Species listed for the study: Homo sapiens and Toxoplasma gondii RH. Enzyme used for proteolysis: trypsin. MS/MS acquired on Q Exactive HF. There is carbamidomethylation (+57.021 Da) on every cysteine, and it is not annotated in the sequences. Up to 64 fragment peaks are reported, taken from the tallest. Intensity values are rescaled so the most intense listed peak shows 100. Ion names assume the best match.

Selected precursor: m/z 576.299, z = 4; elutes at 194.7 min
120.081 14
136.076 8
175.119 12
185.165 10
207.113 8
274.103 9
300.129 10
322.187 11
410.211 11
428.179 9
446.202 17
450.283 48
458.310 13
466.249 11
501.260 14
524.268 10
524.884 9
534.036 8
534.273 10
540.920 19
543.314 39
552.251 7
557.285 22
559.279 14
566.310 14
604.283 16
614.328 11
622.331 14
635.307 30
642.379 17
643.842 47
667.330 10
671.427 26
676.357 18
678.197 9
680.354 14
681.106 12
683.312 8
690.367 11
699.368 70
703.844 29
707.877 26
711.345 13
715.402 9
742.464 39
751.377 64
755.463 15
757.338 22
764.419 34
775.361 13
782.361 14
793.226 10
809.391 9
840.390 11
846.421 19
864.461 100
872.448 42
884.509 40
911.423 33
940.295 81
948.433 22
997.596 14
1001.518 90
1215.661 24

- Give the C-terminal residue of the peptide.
  Lysine (K).

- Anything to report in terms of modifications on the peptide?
  No reportable modification.

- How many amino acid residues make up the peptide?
  It contains 21 residues.

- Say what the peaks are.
  450.28 y3 +FRK | 622.33 y5 +GD | 751.38 y6 +E | 864.46 y7 +L | 1001.52 y8 +H | 501.26 y8^2 | 1215.66 y10 +TL | 643.84 y11^2 +A | 707.88 y12^2 +Q | 764.42 y13^2 +I | 872.45 y15^2 +SE | 559.28 b6 | 775.36 b8 +SE | 699.37 y12-NH3^2 | 428.18 b5-H2O | 757.34 b8-H2O | 711.35 b14-NH3^2 | 274.10 int. SGE | 120.08 Imm-F

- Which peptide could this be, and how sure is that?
  * TASGEISEIQATLHLEGDFRK, 99%

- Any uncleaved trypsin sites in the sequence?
  1 skipped, after R20.

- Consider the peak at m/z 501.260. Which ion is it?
  The ion y8^2 gives the peak at m/z 501.260; it corresponds to the last 8 residues (HLEGDFRK), charge 2+.